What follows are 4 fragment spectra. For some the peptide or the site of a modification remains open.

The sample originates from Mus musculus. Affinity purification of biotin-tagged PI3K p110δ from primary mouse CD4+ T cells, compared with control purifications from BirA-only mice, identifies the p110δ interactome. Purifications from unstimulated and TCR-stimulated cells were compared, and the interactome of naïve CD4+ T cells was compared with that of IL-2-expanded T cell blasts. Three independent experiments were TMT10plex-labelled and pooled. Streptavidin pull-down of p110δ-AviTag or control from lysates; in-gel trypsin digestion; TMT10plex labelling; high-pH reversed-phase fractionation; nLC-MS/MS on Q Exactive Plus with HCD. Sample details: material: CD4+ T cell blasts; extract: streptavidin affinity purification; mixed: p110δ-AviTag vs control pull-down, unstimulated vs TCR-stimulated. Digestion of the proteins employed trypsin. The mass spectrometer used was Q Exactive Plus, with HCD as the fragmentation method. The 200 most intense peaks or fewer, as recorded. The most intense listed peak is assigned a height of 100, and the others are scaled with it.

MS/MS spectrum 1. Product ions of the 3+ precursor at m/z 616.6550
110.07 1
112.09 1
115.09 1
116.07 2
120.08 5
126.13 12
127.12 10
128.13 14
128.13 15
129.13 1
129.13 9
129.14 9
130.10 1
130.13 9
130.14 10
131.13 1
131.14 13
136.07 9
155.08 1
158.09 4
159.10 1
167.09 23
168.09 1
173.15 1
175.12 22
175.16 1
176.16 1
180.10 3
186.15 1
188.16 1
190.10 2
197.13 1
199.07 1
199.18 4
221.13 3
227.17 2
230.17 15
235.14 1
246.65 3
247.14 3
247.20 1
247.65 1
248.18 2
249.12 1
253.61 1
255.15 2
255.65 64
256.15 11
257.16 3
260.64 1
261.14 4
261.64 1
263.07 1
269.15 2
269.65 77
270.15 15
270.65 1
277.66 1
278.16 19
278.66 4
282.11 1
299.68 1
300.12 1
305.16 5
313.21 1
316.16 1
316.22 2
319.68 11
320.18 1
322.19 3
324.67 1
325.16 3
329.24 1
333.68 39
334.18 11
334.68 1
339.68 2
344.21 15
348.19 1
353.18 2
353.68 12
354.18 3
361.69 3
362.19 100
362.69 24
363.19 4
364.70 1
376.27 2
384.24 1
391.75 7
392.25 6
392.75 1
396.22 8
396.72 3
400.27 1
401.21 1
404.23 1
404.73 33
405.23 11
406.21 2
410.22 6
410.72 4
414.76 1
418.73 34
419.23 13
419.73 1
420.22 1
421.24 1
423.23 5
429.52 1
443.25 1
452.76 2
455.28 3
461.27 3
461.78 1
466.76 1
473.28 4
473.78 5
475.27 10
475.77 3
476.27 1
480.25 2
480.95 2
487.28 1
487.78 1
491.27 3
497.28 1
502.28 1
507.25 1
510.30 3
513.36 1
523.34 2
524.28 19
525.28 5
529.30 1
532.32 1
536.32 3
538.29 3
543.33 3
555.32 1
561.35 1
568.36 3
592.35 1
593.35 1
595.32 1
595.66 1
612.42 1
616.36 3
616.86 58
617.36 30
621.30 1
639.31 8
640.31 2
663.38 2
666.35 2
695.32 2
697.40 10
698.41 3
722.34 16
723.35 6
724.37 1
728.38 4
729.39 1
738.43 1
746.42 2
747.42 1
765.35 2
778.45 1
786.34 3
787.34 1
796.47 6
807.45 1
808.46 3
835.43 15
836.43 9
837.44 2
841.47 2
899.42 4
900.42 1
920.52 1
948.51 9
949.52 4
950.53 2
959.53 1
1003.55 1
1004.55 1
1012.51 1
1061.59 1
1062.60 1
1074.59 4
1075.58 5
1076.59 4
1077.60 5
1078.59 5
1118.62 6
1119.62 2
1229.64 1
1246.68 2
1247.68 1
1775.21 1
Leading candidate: [TMT6plex]-NH[Carbamidomethyl]QGLLLM[Oxidation]DTTFR (75%)
Ion assignments:
immonium H 110.07
immonium R-NH3 112.09
immonium F 120.08
tag reporter 126.13
tag reporter 127.12
tag reporter 128.13
tag reporter 128.13
tag reporter 129.13
tag reporter 129.13
tag reporter 129.14
tag reporter 130.13
tag reporter 130.14
tag reporter 131.13
tag reporter 131.14
y1-NH3 158.09
y1 175.12
LL-CO internal 199.18
TF-CO internal 221.13
LL internal 227.17
tag ion 230.17
TF internal 249.12
b2-H2O²⁺ 260.64
b2-NH3²⁺ 261.14
b2-NH3²⁺ M+1 261.64
M[Oxidation]D internal 263.07
b2²⁺ 269.65
b2²⁺ M+1 270.15
b2²⁺ M+2 270.65
y2-NH3 305.16
a1 316.22
y2 322.19
b3-H2O²⁺ 324.67
b3-NH3²⁺ 325.16
b3²⁺ 333.68
b3²⁺ M+1 334.18
b3²⁺ M+2 334.68
b1 344.21
b4-H2O²⁺ 353.18
b4-NH3²⁺ 353.68
b4-NH3²⁺ M+1 354.18
b4²⁺ 362.19
b4²⁺ M+1 362.69
b4²⁺ M+2 363.19
y3-NH3 406.21
b5-NH3²⁺ 410.22
b5-NH3²⁺ M+1 410.72
b5²⁺ 418.73
b5²⁺ M+1 419.23
b5²⁺ M+2 419.73
y3 423.23
b6-NH3²⁺ 466.76
b6²⁺ 475.27
b6²⁺ M+1 475.77
b6²⁺ M+2 476.27
y4-NH3 507.25
a2 510.30
y4 524.28
y4 M+1 525.28
b2 538.29
prec-CH4SO³⁺ 595.32
prec-CH4SO³⁺ M+1 595.66
y5-H2O 621.30
y5 639.31
y5 M+1 640.31
b3 666.35
y6-CH4SO 722.34
y6 786.34
y6 M+1 787.34
y7-CH4SO 835.43
y7-CH4SO M+1 836.43
y7-CH4SO M+2 837.44
y7 899.42
y7 M+1 900.42
y8-CH4SO 948.51
y8-CH4SO M+1 949.52
y8 1012.51
y9-CH4SO 1061.59
y10-CH4SO 1118.62
y10-CH4SO M+1 1119.62
y11-CH4SO 1246.68
y11-CH4SO M+1 1247.68

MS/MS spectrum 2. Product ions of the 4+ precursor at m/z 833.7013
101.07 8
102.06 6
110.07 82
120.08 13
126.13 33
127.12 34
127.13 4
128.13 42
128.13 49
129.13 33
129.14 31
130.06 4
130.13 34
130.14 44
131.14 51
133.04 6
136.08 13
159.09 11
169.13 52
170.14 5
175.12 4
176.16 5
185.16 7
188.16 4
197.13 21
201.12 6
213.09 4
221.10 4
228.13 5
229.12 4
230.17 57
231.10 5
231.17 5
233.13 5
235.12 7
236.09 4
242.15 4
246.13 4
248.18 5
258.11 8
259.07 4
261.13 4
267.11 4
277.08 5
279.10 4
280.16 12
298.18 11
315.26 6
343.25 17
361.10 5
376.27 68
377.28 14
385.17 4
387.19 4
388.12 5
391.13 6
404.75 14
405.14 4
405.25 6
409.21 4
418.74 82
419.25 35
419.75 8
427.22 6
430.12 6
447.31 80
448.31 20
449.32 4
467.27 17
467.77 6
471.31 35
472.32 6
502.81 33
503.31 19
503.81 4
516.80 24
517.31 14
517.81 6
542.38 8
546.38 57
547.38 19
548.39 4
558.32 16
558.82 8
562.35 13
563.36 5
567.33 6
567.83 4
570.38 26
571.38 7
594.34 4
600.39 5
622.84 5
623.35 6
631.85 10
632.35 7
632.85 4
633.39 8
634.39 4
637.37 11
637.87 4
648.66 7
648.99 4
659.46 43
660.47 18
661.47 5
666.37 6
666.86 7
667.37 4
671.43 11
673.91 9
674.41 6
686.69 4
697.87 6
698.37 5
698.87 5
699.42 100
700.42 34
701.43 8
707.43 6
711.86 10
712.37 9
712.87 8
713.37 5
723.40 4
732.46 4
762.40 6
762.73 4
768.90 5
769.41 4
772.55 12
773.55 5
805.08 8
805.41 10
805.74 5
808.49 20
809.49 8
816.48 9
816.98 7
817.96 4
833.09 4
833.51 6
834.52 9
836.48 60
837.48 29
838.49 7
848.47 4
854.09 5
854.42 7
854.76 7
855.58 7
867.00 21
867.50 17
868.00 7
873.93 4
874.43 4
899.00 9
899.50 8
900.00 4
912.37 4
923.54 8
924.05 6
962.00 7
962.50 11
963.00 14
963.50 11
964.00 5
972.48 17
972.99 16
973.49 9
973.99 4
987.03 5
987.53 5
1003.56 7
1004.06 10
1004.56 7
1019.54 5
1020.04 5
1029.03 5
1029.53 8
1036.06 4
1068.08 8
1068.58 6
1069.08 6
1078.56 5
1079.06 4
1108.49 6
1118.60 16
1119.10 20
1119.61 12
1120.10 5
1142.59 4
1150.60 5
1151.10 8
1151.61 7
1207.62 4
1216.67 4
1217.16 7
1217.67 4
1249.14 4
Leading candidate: [TMT6plex]-LQVEHPVTEC[Carbamidomethyl]ITGLDLVQEM[Oxidation]ILVAK[TMT6plex], carrying a sodium ion in place of a proton (+21.982 Da) at an undetermined site (90%)
Protein: Propionyl-CoA carboxylase alpha chain, mitochondrial (Pcca, Q91ZA3)
Ion assignments:
immonium Q 101.07
immonium E 102.06
immonium H 110.07
tag reporter 126.13
tag reporter 127.12
tag reporter 127.13
tag reporter 128.13
tag reporter 128.13
tag reporter 129.13
tag reporter 129.14
tag reporter 130.13
tag reporter 130.14
tag reporter 131.14
immonium C(cam) 133.04
PV-CO internal 169.13
PV-CO internal M+1 170.14
PV internal 197.13
VT internal 201.12
TE-H2O internal 213.09
QV internal 228.13
VE internal 229.12
tag ion 230.17
TE internal 231.10
tag ion M+1 231.17
M[Oxidation]I-CO internal 233.13
HP internal 235.12
QE internal 258.11
EM[Oxidation]-H2O internal 259.07
M[Oxidation]I internal 261.13
EH internal 267.11
EM[Oxidation] internal 277.08
PVT-H2O internal 280.16
PVT internal 298.18
a1 315.26
b1 343.25
y1 376.27
y1 M+1 377.28
TEC[Carbamidomethyl] internal 391.13
QEM[Oxidation] internal 405.14
b5²⁺ 418.74
b5²⁺ M+1 419.25
b5²⁺ M+2 419.75
PVTE internal 427.22
y2 447.31
y2 M+1 448.31
y2 M+2 449.32
b6²⁺ 467.27
b6²⁺ M+1 467.77
b2 471.31
b2 M+1 472.32
b7²⁺ 516.80
b7²⁺ M+1 517.31
b7²⁺ M+2 517.81
a3 542.38
y3 546.38
y3 M+1 547.38
y3 M+2 548.39
b8-H2O²⁺ 558.32
b8-H2O²⁺ M+1 558.82
b8²⁺ 567.33
b8²⁺ M+1 567.83
b3 570.38
b3 M+1 571.38
b9-H2O²⁺ 622.84
b9-H2O²⁺ M+1 623.35
b9²⁺ 631.85
b9²⁺ M+1 632.35
b9²⁺ M+2 632.85
y4 659.46
y4 M+1 660.47
y4 M+2 661.47
a4 671.43
b4 699.42
b4 M+1 700.42
b4 M+2 701.43
b10²⁺ 711.86
b10²⁺ M+1 712.37
b10²⁺ M+2 712.87
b10²⁺ M+3 713.37
y5 772.55
y5 M+1 773.55
a5 808.49
a5 M+1 809.49
y13-CH4SO²⁺ 816.48
y13-CH4SO²⁺ M+1 816.98
b5 836.48
b5 M+1 837.48
b5 M+2 838.49
y13²⁺ 848.47
y6-CH4SO 855.58
y14-CH4SO²⁺ 867.00
y14-CH4SO²⁺ M+1 867.50
y14-CH4SO²⁺ M+2 868.00
y14²⁺ 899.00
y14²⁺ M+1 899.50
y14²⁺ M+2 900.00
b15²⁺ 972.48
b15²⁺ M+1 972.99
b15²⁺ M+2 973.49
b15²⁺ M+3 973.99
b16²⁺ 1029.03
b16²⁺ M+1 1029.53
b17²⁺ 1078.56
b17²⁺ M+1 1079.06
y18-CH4SO²⁺ 1118.60
y18-CH4SO²⁺ M+1 1119.10
y18-CH4SO²⁺ M+2 1119.61
y18-CH4SO²⁺ M+3 1120.10
b18²⁺ 1142.59
y18²⁺ 1150.60
y18²⁺ M+1 1151.10
y18²⁺ M+2 1151.61

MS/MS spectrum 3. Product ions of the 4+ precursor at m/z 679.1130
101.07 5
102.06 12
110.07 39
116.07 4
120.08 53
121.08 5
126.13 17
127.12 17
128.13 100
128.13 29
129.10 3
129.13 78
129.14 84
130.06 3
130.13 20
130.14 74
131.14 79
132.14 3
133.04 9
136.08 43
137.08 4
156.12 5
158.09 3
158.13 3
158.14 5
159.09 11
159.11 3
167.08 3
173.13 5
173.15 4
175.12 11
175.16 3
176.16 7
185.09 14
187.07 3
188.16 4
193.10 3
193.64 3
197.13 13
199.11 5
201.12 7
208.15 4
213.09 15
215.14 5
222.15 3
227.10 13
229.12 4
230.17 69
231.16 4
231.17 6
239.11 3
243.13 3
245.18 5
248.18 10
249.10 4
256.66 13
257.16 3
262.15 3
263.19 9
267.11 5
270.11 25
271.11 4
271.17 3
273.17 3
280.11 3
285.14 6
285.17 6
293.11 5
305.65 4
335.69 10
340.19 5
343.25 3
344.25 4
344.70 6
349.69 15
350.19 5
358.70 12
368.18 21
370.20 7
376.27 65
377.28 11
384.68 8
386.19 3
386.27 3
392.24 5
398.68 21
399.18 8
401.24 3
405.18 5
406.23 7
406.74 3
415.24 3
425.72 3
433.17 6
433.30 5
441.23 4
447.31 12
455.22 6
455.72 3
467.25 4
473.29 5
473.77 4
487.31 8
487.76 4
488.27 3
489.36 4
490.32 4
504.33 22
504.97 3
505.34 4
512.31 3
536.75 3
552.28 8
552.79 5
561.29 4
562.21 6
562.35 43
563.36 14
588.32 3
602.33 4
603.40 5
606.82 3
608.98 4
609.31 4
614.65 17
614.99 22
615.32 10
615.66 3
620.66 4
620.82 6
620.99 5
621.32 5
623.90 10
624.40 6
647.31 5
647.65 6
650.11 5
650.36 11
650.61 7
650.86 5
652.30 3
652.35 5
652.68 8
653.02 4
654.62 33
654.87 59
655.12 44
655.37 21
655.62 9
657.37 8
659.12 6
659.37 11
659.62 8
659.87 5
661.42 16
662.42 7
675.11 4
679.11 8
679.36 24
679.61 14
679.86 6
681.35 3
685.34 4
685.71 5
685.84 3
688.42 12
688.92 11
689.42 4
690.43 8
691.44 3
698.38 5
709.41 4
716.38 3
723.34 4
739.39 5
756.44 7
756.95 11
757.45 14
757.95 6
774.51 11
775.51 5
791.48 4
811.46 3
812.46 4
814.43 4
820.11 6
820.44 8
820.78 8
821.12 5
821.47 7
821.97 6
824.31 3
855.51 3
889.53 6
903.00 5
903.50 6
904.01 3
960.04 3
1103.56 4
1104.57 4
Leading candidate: [TMT6plex]-RGS[Phospho]GELYEHEK[TMT6plex]DLVWK[TMT6plex] (98%)
Ion assignments:
immonium E 102.06
immonium H 110.07
tag reporter 126.13
tag reporter 127.12
tag reporter 128.13
tag reporter 128.13
tag reporter 129.13
tag reporter 129.14
tag reporter 130.13
tag reporter 130.14
tag reporter 131.14
tag reporter M+1 132.14
immonium Y 136.08
immonium Y M+1 137.08
immonium W 159.09
b1²⁺ 193.64
b2²⁺ 222.15
tag ion 230.17
tag ion M+1 231.17
b3-H3PO4²⁺ 256.66
b3-H3PO4²⁺ M+1 257.16
y2-NH3²⁺ 273.17
b4-H3PO4²⁺ 285.17
b3²⁺ 305.65
b5-H3PO4²⁺ 349.69
b5-H3PO4²⁺ M+1 350.19
y1 376.27
y1 M+1 377.28
b1 386.27
b5²⁺ 398.68
b5²⁺ M+1 399.18
b6-H3PO4²⁺ 406.23
b6-H3PO4²⁺ M+1 406.74
b6²⁺ 455.22
b6²⁺ M+1 455.72
b7-H3PO4²⁺ 487.76
b7-H3PO4²⁺ M+1 488.27
y8³⁺ 504.97
b3-H3PO4 512.31
b7²⁺ 536.75
b8-H3PO4²⁺ 552.28
b8-H3PO4²⁺ M+1 552.79
y2 562.35
y2 M+1 563.36
y10³⁺ 602.33
b9-H3PO4²⁺ 620.82
b9-H3PO4²⁺ M+1 621.32
y6²⁺ 623.90
y6²⁺ M+1 624.40
b12³⁺ 647.31
b12³⁺ M+1 647.65
prec-H3PO4⁴⁺ 654.62
prec-H3PO4⁴⁺ M+1 654.87
prec-H3PO4⁴⁺ M+2 655.12
prec-H3PO4⁴⁺ M+3 655.37
y3 661.42
y3 M+1 662.42
prec⁴⁺ 679.11
prec⁴⁺ M+1 679.36
prec⁴⁺ M+2 679.61
b10-H3PO4²⁺ 685.34
b10-H3PO4²⁺ M+1 685.84
y7²⁺ 688.42
y7²⁺ M+1 688.92
y7²⁺ M+2 689.42
b5-H3PO4 698.38
HEK[TMT6plex]D internal 739.39
y8²⁺ 756.95
y8²⁺ M+1 757.45
y8²⁺ M+2 757.95
y4 774.51
y4 M+1 775.51
b6-H3PO4 811.46
y9-H2O²⁺ 812.46
y9²⁺ 821.47
y9²⁺ M+1 821.97
y5 889.53
y10²⁺ 903.00
y10²⁺ M+1 903.50
y10²⁺ M+2 904.01
b8-H3PO4 1103.56
b8-H3PO4 M+1 1104.57

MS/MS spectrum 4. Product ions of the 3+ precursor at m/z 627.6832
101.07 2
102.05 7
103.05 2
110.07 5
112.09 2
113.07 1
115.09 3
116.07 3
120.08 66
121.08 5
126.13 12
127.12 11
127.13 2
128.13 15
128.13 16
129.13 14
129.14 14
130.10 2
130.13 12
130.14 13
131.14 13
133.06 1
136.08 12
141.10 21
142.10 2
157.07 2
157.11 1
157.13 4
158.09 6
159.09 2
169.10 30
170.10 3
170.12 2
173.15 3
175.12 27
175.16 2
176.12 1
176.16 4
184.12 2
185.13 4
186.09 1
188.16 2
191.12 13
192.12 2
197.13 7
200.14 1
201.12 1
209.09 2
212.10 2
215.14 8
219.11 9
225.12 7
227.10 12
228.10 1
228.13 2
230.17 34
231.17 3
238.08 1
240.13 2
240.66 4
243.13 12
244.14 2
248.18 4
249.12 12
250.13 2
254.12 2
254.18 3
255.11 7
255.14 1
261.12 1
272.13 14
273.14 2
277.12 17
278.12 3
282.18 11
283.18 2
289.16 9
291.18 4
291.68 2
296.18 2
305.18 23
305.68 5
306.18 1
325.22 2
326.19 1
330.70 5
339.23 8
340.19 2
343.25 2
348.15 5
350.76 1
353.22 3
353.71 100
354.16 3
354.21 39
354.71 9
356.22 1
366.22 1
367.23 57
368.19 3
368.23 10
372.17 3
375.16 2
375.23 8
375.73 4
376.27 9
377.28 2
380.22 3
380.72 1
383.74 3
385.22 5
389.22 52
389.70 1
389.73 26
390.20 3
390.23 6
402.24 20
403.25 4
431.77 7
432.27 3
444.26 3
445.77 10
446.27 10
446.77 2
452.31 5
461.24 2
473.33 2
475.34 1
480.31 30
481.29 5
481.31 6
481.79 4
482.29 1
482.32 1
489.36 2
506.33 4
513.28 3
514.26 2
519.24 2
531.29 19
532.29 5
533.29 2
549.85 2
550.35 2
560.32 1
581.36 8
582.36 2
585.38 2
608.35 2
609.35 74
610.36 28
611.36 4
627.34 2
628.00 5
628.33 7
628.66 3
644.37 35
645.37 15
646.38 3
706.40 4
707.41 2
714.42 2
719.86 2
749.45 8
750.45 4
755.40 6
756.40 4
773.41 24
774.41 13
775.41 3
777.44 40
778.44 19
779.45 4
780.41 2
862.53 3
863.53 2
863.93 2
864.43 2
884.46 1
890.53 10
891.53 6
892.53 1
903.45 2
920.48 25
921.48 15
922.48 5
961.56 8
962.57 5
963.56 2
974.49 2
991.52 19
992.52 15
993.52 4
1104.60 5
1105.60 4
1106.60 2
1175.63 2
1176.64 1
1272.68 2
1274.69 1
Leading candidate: [TMT6plex]-HLEPALAFQ[Deamidated]LELNR (99%)
Protein: Acetyl-CoA carboxylase 1 (Acaca, Q5SWU9)
Ion assignments:
immonium E 102.05
immonium H 110.07
immonium R-NH3 112.09
immonium F 120.08
immonium F M+1 121.08
tag reporter 126.13
tag reporter 127.12
tag reporter 127.13
tag reporter 128.13
tag reporter 128.13
tag reporter 129.13
tag reporter 129.14
tag reporter 130.13
tag reporter 130.14
tag reporter 131.14
PA-CO internal 141.10
PA-CO internal M+1 142.10
y1-H2O 157.11
AL-CO internal 157.13
y1-NH3 158.09
PA internal 169.10
PA internal M+1 170.10
y1 175.12
y1 M+1 176.12
b1²⁺ 184.12
AL internal 185.13
AF-CO internal 191.12
AF-CO internal M+1 192.12
LN-CO internal 200.14
EP-H2O internal 209.09
LE-CO internal 215.14
AF internal 219.11
LE-H2O internal 225.12
EP internal 227.10
EP internal M+1 228.10
LN internal 228.13
tag ion 230.17
tag ion M+1 231.17
b2²⁺ 240.66
LE internal 243.13
LE internal M+1 244.14
FQ[Deamidated]-CO internal 249.12
FQ[Deamidated]-CO internal M+1 250.13
y2-NH3 272.13
y2-NH3 M+1 273.14
FQ[Deamidated] internal 277.12
FQ[Deamidated] internal M+1 278.12
PAL internal 282.18
PAL internal M+1 283.18
y2 289.16
b3-H2O²⁺ 296.18
b3²⁺ 305.18
b3²⁺ M+1 305.68
b3²⁺ M+2 306.18
a1 339.23
LEP internal 340.19
AFQ[Deamidated] internal 348.15
b4²⁺ 353.71
Q[Deamidated]LE-H2O internal 354.16
b4²⁺ M+1 354.21
b4²⁺ M+2 354.71
LEL internal 356.22
b1 367.23
b1 M+1 368.23
Q[Deamidated]LE internal 372.17
b5-H2O²⁺ 380.22
b5-H2O²⁺ M+1 380.72
y3-NH3 385.22
b5²⁺ 389.22
b5²⁺ M+1 389.73
FQ[Deamidated]L internal 390.20
b5²⁺ M+2 390.23
y3 402.24
y3 M+1 403.25
b6²⁺ 445.77
b6²⁺ M+1 446.27
b6²⁺ M+2 446.77
a2 452.31
LAFQ[Deamidated] internal 461.24
b2 480.31
b7²⁺ 481.29
b2 M+1 481.31
b7²⁺ M+1 481.79
b7²⁺ M+2 482.29
b2 M+2 482.32
y4-H2O 513.28
y4-NH3 514.26
FQ[Deamidated]LE internal 519.24
y4 531.29
y4 M+1 532.29
y4 M+2 533.29
a3 581.36
a3 M+1 582.36
b3 609.35
b3 M+1 610.36
b3 M+2 611.36
y5 644.37
y5 M+1 645.37
y5 M+2 646.38
b4 706.40
b4 M+1 707.41
a5 749.45
a5 M+1 750.45
y6-H2O 755.40
y6-H2O M+1 756.40
y6 773.41
y6 M+1 774.41
y6 M+2 775.41
b5 777.44
b5 M+1 778.44
b5 M+2 779.45
a6 862.53
a6 M+1 863.53
b6 890.53
b6 M+1 891.53
b6 M+2 892.53
y7-NH3 903.45
y7 920.48
y7 M+1 921.48
y7 M+2 922.48
b7 961.56
b7 M+1 962.57
b7 M+2 963.56
y8-NH3 974.49
y8 991.52
y8 M+1 992.52
y8 M+2 993.52
y9 1104.60
y9 M+1 1105.60
y9 M+2 1106.60
y10 1175.63
y10 M+1 1176.64
y11 1272.68